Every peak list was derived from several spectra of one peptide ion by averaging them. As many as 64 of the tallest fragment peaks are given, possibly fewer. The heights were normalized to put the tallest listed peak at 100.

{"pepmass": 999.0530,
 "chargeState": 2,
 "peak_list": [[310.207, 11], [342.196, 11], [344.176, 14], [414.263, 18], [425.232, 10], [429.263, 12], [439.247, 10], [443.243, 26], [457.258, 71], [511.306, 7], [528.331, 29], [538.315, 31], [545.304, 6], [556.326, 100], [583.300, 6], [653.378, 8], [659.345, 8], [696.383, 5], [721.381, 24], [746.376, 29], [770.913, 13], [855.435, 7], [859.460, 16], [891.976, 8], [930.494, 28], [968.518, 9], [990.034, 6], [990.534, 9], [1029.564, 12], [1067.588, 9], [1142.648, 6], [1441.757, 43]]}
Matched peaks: 414.263 (y4), 545.304 (y5 +M), 659.345 (y6 +N), 746.376 (y7 +S), 859.460 (y8 +L), 930.494 (y9 +A), 1029.564 (y10 +V), 1142.648 (y11 +L), 1441.757 (y14 +PSD), 721.381 (y14++), 770.913 (y15++ +V), 891.976 (y17++ +LE), 457.258 (b4), 556.326 (b5 +V), 653.378 (b6 +P), 855.435 (b8 +SD), 968.518 (b9 +L), 1067.588 (b10 +V), 310.207 (b3-H2O), 439.247 (b4-H2O), 538.315 (b5-H2O), 429.263 (a4), 528.331 (a5), 990.034 (parent-H2O++), 990.534 (parent-NH3++), 342.196 (internal LEV), 344.176 (internal TLE), 443.243 (internal TLEV), 583.300 (internal PSDLVA)
Peptide call: LTLEVPSDLVALSNMPVAK
Conf.: 99%
Next best: none
Formula: C89H153N21O28S; Share of listed intensity explained: 96%

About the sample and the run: The sample derives from Zea mays. Fragmentation mode: CID.